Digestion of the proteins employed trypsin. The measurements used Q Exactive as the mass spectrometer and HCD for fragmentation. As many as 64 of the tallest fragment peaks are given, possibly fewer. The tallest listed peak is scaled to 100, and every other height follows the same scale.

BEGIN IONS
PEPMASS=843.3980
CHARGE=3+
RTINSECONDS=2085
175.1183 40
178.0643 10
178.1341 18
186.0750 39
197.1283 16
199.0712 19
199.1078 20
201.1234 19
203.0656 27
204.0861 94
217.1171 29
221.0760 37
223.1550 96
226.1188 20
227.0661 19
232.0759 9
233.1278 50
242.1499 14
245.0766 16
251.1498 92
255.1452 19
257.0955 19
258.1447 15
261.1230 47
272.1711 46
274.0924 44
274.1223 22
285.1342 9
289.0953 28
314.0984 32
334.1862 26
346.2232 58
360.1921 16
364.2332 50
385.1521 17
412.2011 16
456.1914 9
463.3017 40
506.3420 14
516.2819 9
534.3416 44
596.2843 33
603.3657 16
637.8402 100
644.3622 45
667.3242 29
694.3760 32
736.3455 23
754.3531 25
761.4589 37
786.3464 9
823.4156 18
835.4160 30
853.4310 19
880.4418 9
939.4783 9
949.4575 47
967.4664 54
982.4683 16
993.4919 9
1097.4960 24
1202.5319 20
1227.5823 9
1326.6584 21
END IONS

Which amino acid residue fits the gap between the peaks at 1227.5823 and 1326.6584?
The step is 99.0761; valine (V) has residue mass 99.0684 and matches it.

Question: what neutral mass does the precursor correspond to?
Using (m/z − 1.00728) × 3, the mass is 2527.172 Da.

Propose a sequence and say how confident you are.
- HIIVAC(cam)EGSPYVPVHFDASVEDS: 0.99

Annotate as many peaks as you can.
221.0760 → y2
1202.5319 → y11
251.1498 → b2
364.2332 → b3
463.3017 → b4
534.3416 → b5
694.3760 → b6
823.4156 → b7
880.4418 → b8
967.4664 → b9
1227.5823 → b11
1326.6584 → b12
203.0656 → y2-H2O
346.2232 → b3-H2O
949.4575 → b9-H2O
223.1550 → a2
506.3420 → a5
258.1447 → int(ASV)
334.1862 → int(PVH)
360.1921 → int(PYV)
596.2843 → int(PVHFD)
667.3242 → int(PVHFDA)

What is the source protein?
Ribonuclease pancreatic (RNASE1, P07998), residues 133 to 155.

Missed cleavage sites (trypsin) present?
Missed sites: 0.